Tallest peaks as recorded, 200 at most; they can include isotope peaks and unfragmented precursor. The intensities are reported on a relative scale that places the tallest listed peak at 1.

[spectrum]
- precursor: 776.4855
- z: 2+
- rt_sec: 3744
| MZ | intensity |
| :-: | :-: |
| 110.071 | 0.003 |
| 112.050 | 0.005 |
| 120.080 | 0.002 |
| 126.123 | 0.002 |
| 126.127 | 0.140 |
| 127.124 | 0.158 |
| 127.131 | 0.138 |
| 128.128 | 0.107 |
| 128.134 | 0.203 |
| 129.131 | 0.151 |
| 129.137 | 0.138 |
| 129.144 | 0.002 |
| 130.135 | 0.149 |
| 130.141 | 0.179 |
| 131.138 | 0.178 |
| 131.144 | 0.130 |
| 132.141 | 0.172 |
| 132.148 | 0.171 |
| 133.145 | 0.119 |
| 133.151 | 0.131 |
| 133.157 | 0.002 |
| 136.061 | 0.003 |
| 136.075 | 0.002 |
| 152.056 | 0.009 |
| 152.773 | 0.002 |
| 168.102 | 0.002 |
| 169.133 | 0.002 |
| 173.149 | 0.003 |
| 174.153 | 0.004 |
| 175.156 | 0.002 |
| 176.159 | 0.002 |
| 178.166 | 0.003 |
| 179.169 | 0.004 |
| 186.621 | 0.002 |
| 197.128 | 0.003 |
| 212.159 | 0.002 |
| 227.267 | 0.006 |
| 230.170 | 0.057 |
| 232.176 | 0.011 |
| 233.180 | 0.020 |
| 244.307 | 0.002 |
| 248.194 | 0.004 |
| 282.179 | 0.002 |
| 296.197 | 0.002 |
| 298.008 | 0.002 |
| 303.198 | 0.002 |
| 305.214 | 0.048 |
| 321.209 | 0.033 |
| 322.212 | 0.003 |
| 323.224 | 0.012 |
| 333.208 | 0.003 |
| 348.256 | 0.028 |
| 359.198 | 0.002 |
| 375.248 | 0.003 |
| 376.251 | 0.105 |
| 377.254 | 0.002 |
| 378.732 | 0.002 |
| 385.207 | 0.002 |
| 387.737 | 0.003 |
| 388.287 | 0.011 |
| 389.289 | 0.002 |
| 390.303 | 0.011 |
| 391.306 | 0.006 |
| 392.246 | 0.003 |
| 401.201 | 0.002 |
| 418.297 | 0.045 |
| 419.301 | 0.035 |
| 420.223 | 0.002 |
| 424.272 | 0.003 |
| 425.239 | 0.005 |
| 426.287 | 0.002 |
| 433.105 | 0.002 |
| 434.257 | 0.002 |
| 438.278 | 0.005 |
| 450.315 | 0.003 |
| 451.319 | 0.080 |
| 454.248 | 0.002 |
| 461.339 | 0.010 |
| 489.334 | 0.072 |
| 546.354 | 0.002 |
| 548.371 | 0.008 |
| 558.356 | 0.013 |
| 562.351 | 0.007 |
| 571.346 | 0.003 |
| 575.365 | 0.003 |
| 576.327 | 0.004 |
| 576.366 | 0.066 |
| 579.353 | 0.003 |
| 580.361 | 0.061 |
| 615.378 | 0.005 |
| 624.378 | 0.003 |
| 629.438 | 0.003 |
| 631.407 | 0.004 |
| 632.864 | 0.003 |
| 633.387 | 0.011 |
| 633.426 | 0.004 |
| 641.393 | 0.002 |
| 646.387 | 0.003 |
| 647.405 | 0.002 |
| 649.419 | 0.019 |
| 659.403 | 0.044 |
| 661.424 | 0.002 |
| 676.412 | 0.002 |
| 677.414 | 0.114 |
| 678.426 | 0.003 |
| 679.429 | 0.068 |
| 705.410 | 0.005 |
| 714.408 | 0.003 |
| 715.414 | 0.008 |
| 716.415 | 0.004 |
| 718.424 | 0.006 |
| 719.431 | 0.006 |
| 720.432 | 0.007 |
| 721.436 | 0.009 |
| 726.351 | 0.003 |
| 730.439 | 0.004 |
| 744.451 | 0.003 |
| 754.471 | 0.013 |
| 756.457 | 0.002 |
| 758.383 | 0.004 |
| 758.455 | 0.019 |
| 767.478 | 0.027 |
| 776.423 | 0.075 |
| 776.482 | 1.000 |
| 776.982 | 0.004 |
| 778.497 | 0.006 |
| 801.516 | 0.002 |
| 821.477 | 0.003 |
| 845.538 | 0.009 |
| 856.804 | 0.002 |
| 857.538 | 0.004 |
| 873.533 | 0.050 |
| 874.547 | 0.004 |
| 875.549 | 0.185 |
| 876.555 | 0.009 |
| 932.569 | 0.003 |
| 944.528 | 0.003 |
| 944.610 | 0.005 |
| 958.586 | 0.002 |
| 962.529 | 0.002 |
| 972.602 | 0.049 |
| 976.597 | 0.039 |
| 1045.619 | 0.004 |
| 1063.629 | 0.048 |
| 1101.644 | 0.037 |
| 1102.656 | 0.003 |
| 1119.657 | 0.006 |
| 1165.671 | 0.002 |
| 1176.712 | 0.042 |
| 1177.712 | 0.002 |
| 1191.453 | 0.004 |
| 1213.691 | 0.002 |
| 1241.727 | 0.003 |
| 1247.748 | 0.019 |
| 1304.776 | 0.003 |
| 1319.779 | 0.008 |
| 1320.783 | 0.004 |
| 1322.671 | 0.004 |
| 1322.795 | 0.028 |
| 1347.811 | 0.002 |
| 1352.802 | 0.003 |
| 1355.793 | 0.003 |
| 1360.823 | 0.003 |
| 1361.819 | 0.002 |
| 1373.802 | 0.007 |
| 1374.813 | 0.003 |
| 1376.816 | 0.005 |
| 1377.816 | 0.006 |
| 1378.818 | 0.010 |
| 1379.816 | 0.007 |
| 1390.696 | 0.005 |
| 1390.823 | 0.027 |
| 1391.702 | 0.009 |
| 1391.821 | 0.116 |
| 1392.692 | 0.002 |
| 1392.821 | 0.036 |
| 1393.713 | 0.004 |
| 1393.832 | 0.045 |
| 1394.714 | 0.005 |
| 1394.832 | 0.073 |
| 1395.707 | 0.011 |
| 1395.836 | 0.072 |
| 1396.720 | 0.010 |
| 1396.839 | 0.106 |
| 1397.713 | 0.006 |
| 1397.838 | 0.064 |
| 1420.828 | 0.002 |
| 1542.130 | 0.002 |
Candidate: [TMTpro]-ALSTPVVEK[TMTpro]
Confidence: 0.99
Modifications: a TMTpro tag on the N-terminus and a TMTpro tag on K9
Molecular formula: C58[13C]14H124N12[15N]4O20
Explained intensity: 77%
Backbone bonds with an ion: 8 of 8
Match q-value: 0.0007
Protein: Transcription initiation factor IIE subunit beta (GTF2E2, P29084)
Position in protein: 16-24
Species: Homo sapiens
Annotated peaks:
  451.319 y1
  580.361 y2
  679.429 y3
  778.497 y4
  875.549 y5
  438.278 y5++
  976.597 y6
  1063.629 y7
  1176.712 y8
  376.251 b1
  489.334 b2
  576.366 b3
  677.414 b4
  873.533 b6
  972.602 b7
  1101.644 b8
  562.351 y2-H2O
  661.424 y3-H2O
  857.538 y5-H2O
  958.586 y6-H2O
  1045.619 y7-H2O
  558.356 b3-H2O
  659.403 b4-H2O
  756.457 b5-H2O
  348.256 a1
  461.339 a2
  548.371 a3
  649.419 a4
  845.538 a6
  944.610 a7
  767.478 precursor-H2O++
  776.482 precursor++
  169.133 PV-CO internal
  197.128 PV internal
  296.197 PVV internal
  385.207 STPV internal
  425.239 PVVE internal
  305.214 cleaved tag
  126.123 tag reporter
  126.127 tag reporter
  127.124 tag reporter
  127.131 tag reporter
  128.128 tag reporter
  128.134 tag reporter
  129.131 tag reporter
  129.137 tag reporter
  129.144 tag reporter
  130.135 tag reporter
  130.141 tag reporter
  131.138 tag reporter
  131.144 tag reporter
  132.141 tag reporter
  132.148 tag reporter
  133.145 tag reporter
  133.151 tag reporter
  133.157 tag reporter
  377.254 b1 iso1
  776.982 precursor++ iso1
  876.555 y5 iso1
  1102.656 b8 iso1
  1177.712 y8 iso1

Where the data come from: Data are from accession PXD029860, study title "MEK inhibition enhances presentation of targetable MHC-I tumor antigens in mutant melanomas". The sample material stems from Homo sapiens. Sample conditions: strain: SK-MEL-28; material: melanoma cells. Proteins were subjected to digestion with trypsin. Fragmentation by HCD; spectra measured on Orbitrap Exploris 480.